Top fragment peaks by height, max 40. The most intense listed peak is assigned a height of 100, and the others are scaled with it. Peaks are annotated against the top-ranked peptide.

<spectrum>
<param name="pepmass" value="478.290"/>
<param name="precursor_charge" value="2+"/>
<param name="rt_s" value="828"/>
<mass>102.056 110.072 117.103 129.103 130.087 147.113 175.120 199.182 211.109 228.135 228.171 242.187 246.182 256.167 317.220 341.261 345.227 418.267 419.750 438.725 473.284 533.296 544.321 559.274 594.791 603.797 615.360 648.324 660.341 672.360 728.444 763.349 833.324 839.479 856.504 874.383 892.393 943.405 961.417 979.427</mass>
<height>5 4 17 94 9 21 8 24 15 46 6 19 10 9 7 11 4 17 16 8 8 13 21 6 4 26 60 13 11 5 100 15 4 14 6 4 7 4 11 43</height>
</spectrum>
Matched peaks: {"175.12": "y1", "211.11": "b2-NH3", "228.14": "b2", "256.17": "internal IAA", "345.23": "y3", "473.28": "y4", "544.32": "y5", "615.36": "y6", "728.44": "y7", "839.48": "y8-NH3", "856.50": "y8"}
Peptide: VQIAAQAVR
Confidence in the match: confident
Close rivals: none
Elemental formula: C41H74N14O12
Calculated mass: 954.5611 Da
Share of listed intensity explained: 40%
Bond coverage: 7 of 8
Neutral mass: 954.565 Da
Order not fixed by the main ion series: A7-V8
Probably co-isolated: ILKVSEDDDTAVK [z=3] - y1 147.11, y2 246.18, y3 317.22, y4 418.27, y5 533.30, y6 648.32, y7 763.35, y8 892.39, y9 979.43

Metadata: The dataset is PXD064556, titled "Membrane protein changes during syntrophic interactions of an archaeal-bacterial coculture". The study covers Nitratidesulfovibrio vulgaris str. Hildenborough and Methanococcus maripaludis S2. Protein cleavage by trypsin. Fragmentation: HCD; instrument: Orbitrap Exploris 480.